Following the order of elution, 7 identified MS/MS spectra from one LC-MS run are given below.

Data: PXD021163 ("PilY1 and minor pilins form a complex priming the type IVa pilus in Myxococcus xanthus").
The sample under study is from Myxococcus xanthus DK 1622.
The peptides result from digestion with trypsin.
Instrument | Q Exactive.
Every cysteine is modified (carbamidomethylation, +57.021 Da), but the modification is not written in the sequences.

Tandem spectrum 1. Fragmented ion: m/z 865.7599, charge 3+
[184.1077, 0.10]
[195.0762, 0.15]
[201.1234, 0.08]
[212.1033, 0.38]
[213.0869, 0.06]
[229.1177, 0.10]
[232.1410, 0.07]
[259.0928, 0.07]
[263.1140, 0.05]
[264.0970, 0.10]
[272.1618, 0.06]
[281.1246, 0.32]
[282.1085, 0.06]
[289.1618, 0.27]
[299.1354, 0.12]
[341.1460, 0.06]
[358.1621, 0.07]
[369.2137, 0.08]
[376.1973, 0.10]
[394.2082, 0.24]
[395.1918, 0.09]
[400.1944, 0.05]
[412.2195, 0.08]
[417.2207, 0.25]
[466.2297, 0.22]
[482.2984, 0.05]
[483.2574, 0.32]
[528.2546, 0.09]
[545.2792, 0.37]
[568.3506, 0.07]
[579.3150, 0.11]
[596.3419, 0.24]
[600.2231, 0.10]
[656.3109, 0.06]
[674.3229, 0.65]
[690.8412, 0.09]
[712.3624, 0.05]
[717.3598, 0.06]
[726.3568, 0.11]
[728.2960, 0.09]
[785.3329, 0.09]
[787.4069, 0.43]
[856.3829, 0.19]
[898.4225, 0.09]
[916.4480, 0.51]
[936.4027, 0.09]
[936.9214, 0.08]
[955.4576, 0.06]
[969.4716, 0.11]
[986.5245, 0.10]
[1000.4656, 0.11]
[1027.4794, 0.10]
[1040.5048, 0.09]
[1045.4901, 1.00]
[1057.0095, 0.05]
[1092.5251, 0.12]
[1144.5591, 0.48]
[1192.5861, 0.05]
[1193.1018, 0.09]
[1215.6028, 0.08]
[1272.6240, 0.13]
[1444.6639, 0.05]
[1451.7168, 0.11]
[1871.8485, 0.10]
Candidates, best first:
- NPSLAIKPDQSGDGAVEEIEQQGGR [99%]
Mods: none
Molecular formula: C107H175N33O42
Calculated monoisotopic mass: 2594.2572 Da
Identified fragments: a2 184.1077 | b2-NH3 195.0762 | int SL 201.1234 | b2 212.1033 | int PD 213.0869 | int VE 229.1177 | y2 232.1410 | int EE 259.0928 | int SLA 272.1618 | b3-H2O 281.1246 | b3-NH3 282.1085 | y3 289.1618 | b3 299.1354 | int PDQ 341.1460 | int VEE 358.1621 | int PSLA 369.2137 | y7^2 394.2082 | b4-NH3 395.1918 | y4-NH3 400.1944 | b4 412.2195 | y4 417.2207 | b5-NH3 466.2297 | int PSLAI 482.2984 | b5 483.2574 | y5-NH3 528.2546 | y5 545.2792 | b6-NH3 579.3150 | b6 596.3419 | int PDQSGD 600.2231 | y6-H2O 656.3109 | y6 674.3229 | b14^2 690.8412 | b15-H2O^2 717.3598 | b15^2 726.3568 | y7 787.4069 | y8 916.4480 | y19^2 1000.4656 | y9-H2O 1027.4794 | y9 1045.4901 | y20^2 1057.0095 | y21^2 1092.5251 | y10 1144.5591 | y23^2 1192.5861 | y11 1215.6028 | y12 1272.6240 | y14 1444.6639 | b15 1451.7168 | y18 1871.8485

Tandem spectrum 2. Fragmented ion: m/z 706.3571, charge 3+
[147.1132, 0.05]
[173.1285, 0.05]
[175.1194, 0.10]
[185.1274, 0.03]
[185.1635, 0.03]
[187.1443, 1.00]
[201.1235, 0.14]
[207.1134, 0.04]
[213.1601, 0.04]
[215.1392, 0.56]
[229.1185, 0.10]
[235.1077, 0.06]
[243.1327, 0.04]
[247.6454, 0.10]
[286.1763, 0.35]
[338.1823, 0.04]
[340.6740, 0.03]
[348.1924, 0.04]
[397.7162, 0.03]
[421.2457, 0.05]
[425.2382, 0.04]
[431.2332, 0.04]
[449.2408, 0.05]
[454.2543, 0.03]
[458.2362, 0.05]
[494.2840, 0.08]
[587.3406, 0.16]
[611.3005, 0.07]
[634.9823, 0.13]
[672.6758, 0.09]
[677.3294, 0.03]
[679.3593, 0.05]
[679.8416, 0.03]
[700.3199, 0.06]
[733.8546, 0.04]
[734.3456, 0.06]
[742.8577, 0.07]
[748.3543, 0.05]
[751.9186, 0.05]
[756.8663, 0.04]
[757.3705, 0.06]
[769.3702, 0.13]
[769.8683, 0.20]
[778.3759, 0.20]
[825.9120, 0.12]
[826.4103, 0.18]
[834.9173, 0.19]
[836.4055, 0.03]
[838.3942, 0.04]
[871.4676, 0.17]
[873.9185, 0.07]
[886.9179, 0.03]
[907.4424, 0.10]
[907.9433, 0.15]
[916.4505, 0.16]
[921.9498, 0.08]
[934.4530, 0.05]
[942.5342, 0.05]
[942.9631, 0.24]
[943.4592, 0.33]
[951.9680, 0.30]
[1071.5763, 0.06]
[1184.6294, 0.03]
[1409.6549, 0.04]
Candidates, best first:
- TLAYLAMSRPGFEADRYR [99%]
Mods: none
Molecular formula: C94H145N27O27S
Calculated monoisotopic mass: 2116.0524 Da
Identified fragments: y1 175.1194 | int LA 185.1274 | a2 187.1443 | int AY-CO 207.1134 | b2 215.1392 | int AY 235.1077 | y3^2 247.6454 | b3 286.1763 | y2 338.1823 | y5^2 340.6740 | int LAY 348.1924 | a4 421.2457 | b4-H2O 431.2332 | b4 449.2408 | y3 494.2840 | y15^3 611.3005 | y16^3 634.9823 | y17^3 672.6758 | y12-H2O^2 733.8546 | y12-NH3^2 734.3456 | y12^2 742.8577 | y13-H2O^2 769.3702 | y13-NH3^2 769.8683 | y13^2 778.3759 | y14-H2O^2 825.9120 | y14-NH3^2 826.4103 | y14^2 834.9173 | y15-H2O^2 907.4424 | y15-NH3^2 907.9433 | y15^2 916.4505 | y16-H2O^2 942.9631 | y16-NH3^2 943.4592 | y16^2 951.9680

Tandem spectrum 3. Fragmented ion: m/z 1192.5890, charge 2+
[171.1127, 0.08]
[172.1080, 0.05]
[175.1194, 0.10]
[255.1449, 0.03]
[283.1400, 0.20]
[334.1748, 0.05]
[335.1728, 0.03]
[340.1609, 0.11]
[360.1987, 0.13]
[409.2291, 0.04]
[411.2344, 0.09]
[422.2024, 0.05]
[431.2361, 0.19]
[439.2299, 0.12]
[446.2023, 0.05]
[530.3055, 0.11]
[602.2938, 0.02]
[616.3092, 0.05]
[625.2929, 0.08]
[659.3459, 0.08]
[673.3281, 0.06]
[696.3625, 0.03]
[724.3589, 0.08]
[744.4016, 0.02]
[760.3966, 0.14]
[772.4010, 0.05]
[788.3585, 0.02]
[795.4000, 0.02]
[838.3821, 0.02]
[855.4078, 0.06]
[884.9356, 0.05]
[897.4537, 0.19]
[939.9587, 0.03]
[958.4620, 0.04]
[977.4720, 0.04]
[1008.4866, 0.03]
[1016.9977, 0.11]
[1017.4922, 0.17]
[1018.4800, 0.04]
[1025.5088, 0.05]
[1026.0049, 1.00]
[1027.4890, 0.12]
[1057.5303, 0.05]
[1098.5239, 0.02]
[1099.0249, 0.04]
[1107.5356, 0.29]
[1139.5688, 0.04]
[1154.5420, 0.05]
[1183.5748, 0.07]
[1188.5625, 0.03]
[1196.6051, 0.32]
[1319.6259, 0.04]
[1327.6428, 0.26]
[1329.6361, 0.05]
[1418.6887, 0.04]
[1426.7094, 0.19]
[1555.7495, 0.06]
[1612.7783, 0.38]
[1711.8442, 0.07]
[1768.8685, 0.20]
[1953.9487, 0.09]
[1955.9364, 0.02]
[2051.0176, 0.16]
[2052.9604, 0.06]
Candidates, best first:
- AVYPGQGVGEVMGIEHTEVAGQR [99%]
Mods: none
Molecular formula: C102H162N30O34S
Calculated monoisotopic mass: 2383.1590 Da
Identified fragments: b2 171.1127 | y1 175.1194 | int PGQ 283.1400 | b3 334.1748 | int PGQG 340.1609 | y3 360.1987 | int PGQGV 439.2299 | int YPGQ 446.2023 | y5 530.3055 | b6 616.3092 | y6 659.3459 | b7 673.3281 | a8 744.4016 | y7 760.3966 | b8 772.4010 | y17^2 884.9356 | y8 897.4537 | y18-H2O^2 939.9587 | b10 958.4620 | b19^2 977.4720 | y9-H2O 1008.4866 | y20-H2O^2 1016.9977 | y20-NH3^2 1017.4922 | y20^2 1026.0049 | b11 1057.5303 | y21-H2O^2 1098.5239 | y21-NH3^2 1099.0249 | y21^2 1107.5356 | y10 1139.5688 | p-H2O^2 1183.5748 | b12 1188.5625 | y11 1196.6051 | y12 1327.6428 | y13 1426.7094 | y14 1555.7495 | y15 1612.7783 | y16 1711.8442 | y17 1768.8685 | b19 1953.9487 | y20 2051.0176

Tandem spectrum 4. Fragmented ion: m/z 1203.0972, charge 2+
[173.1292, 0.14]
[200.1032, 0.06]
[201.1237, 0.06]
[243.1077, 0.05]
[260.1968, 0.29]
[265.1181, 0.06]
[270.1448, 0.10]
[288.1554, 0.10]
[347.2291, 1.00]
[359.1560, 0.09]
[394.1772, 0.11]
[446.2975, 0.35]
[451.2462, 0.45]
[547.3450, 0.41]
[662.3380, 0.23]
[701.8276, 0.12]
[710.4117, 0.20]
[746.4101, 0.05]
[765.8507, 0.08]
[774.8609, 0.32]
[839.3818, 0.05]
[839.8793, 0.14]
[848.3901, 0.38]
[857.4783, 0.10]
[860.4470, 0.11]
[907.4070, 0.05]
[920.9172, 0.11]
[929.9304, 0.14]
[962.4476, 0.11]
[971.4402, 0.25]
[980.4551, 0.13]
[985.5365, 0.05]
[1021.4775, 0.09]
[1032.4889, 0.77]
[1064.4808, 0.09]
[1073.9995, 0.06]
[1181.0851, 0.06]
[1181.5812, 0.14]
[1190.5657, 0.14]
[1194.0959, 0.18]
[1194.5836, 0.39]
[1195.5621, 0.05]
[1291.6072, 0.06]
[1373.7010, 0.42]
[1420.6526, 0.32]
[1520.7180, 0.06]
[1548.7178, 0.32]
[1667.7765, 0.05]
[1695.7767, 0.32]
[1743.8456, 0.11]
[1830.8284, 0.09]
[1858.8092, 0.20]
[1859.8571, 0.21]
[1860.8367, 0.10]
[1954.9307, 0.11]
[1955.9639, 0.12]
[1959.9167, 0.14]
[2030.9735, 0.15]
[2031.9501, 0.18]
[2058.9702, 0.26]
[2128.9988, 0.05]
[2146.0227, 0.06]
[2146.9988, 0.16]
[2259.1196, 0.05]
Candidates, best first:
- FFRPNPTGDGTTEQFYTVSIK [99%]
Mods: none
Molecular formula: C110H161N27O34
Calculated monoisotopic mass: 2404.1699 Da
Identified fragments: int TV-CO 173.1292 | int TV 201.1237 | y2 260.1968 | int YT 265.1181 | int TVS-H2O 270.1448 | int TVS 288.1554 | y3 347.2291 | int TEQ 359.1560 | y4 446.2975 | b3 451.2462 | y5 547.3450 | b5 662.3380 | b13-H2O^2 701.8276 | y6 710.4117 | b14-H2O^2 765.8507 | b14^2 774.8609 | b15-H2O^2 839.3818 | b15-NH3^2 839.8793 | b15^2 848.3901 | y7 857.4783 | b7 860.4470 | b16-H2O^2 920.9172 | b16^2 929.9304 | b17-H2O^2 971.4402 | b17^2 980.4551 | y8 985.5365 | b18-NH3^2 1021.4775 | b9 1032.4889 | b19-H2O^2 1064.4808 | b11 1190.5657 | p-H2O^2 1194.0959 | p-NH3^2 1194.5836 | b12 1291.6072 | y12 1373.7010 | b13 1420.6526 | a14 1520.7180 | b14 1548.7178 | a15 1667.7765 | b15 1695.7767 | y16 1743.8456 | y18 1954.9307 | b17 1959.9167 | a18 2030.9735 | b18 2058.9702 | b19-NH3 2128.9988 | b19 2146.0227

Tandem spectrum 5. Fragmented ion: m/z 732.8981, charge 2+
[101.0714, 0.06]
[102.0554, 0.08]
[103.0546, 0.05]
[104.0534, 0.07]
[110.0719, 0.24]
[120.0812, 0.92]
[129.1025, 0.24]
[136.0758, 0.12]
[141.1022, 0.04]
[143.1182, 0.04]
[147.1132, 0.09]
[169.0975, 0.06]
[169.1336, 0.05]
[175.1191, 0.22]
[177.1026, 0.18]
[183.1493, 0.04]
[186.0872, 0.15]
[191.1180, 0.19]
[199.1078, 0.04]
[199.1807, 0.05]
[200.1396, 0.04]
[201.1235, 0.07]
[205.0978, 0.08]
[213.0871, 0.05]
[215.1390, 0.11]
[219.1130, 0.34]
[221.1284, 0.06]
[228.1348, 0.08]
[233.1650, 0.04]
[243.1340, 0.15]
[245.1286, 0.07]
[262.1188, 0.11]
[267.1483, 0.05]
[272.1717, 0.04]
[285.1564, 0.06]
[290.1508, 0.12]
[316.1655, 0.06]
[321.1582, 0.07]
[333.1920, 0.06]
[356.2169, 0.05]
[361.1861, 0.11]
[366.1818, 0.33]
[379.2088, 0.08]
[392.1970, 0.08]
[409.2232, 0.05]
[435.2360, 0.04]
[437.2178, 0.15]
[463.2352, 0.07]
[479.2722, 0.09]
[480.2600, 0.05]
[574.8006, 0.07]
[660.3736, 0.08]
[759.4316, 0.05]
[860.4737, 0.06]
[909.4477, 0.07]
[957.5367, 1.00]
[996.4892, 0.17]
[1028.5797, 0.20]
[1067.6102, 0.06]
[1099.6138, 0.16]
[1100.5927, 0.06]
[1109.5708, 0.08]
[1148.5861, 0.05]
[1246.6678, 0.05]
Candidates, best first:
- AFFAAPTVATLAER [99%]
Mods: none
Molecular formula: C68H105N17O19
Calculated monoisotopic mass: 1463.7773 Da
Identified fragments: imm. E 102.0554 | imm. F 120.0812 | int AP-CO 141.1022 | int AP 169.0975 | y1 175.1191 | a2 191.1180 | int PT 199.1078 | int TV 201.1235 | int TL 215.1390 | b2 219.1130 | int FAA 290.1508 | b3 366.1818 | a4 409.2232 | b4 437.2178 | y9^2 479.2722 | y6 660.3736 | y7 759.4316 | y8 860.4737 | y9 957.5367 | y10 1028.5797 | y11 1099.6138 | y12 1246.6678

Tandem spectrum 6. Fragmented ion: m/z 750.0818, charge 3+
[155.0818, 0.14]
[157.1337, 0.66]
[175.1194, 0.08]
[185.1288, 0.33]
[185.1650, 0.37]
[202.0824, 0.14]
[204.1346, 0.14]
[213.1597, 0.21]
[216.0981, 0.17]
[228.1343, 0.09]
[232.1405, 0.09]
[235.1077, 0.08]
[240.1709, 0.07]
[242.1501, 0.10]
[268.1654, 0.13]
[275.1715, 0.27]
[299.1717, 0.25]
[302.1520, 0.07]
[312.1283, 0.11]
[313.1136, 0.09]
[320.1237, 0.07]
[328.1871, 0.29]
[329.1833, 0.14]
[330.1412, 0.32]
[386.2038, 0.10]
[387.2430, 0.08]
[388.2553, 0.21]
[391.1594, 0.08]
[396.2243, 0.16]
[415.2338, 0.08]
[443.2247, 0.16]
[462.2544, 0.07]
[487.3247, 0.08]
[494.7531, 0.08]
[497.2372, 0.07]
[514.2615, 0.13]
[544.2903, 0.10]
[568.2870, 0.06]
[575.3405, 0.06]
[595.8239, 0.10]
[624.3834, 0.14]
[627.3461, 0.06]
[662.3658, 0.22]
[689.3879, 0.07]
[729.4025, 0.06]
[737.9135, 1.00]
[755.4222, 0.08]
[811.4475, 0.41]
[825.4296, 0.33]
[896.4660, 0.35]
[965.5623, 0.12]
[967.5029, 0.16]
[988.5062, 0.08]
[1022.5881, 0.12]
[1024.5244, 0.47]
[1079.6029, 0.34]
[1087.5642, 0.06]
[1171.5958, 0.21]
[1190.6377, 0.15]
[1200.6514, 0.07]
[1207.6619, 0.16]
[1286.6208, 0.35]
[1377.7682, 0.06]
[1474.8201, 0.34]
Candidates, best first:
- AINSQIFPGIQGGPLMHVIAGK [99%]
Mods: none
Molecular formula: C102H166N28O27S
Calculated monoisotopic mass: 2247.2198 Da
Identified fragments: int PG 155.0818 | a2 157.1337 | b2 185.1288 | int VI-CO 185.1650 | int NS 202.0824 | y2 204.1346 | int VI 213.1597 | int SQ 216.0981 | int IN 228.1343 | int QI 242.1501 | int PGI 268.1654 | y3 275.1715 | b3 299.1717 | int FPG 302.1520 | int NSQ-H2O 312.1283 | int SQI 329.1833 | int NSQ 330.1412 | b4 386.2038 | y4 388.2553 | int PGIQ 396.2243 | int IFPG 415.2338 | int INSQ 443.2247 | y5 487.3247 | b5-NH3 497.2372 | b5 514.2615 | y12-NH3^2 595.8239 | y6 624.3834 | b6 627.3461 | y14^2 689.3879 | y15-NH3^2 729.4025 | y15^2 737.9135 | y7 755.4222 | y16^2 811.4475 | y9 965.5623 | y10 1022.5881 | y11 1079.6029 | y12-NH3 1190.6377 | y12 1207.6619 | y14 1377.7682 | y15 1474.8201

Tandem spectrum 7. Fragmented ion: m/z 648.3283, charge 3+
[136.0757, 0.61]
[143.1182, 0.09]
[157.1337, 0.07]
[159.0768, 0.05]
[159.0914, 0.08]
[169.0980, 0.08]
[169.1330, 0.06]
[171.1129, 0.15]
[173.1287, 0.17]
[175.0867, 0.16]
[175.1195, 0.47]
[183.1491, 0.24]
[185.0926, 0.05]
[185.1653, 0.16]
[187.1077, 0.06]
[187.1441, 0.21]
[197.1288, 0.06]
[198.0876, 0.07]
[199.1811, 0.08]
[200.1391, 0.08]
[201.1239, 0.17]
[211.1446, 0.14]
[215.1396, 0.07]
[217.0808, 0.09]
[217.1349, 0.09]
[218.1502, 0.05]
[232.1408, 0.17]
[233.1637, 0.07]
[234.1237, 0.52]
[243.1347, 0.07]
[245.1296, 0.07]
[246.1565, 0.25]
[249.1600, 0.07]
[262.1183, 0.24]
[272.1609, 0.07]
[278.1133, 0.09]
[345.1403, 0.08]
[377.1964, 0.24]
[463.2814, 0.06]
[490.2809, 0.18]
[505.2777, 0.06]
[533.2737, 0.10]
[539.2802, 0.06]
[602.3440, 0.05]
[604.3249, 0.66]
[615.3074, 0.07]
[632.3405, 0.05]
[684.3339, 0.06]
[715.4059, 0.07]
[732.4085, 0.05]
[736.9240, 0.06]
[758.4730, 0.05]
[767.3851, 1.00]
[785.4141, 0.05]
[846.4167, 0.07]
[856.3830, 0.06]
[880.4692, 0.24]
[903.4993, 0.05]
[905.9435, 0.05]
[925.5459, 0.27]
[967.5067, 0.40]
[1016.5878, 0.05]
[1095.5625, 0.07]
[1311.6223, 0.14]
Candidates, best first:
- NFTGLVSEQSLYNLMAR [99%]
Mods: none
Molecular formula: C85H135N23O27S
Calculated monoisotopic mass: 1941.9618 Da
Identified fragments: imm. Y 136.0757 | int GL-CO 143.1182 | int TG 159.0768 | int VS-H2O 169.0980 | int GL 171.1129 | int SL-CO 173.1287 | y1 175.1195 | int VS 187.1077 | int SL 201.1239 | int SE 217.0808 | int LM-CO 217.1349 | a2 234.1237 | int LM 245.1296 | y2 246.1565 | b2 262.1183 | int TGL 272.1609 | int YN 278.1133 | int SEQ 345.1403 | y3 377.1964 | y4 490.2809 | a5 505.2777 | b5 533.2737 | y9-H2O^2 539.2802 | y5 604.3249 | b6-NH3 615.3074 | b6 632.3405 | y6 767.3851 | y7 880.4692 | y8 967.5067 | y9 1095.5625 | y11 1311.6223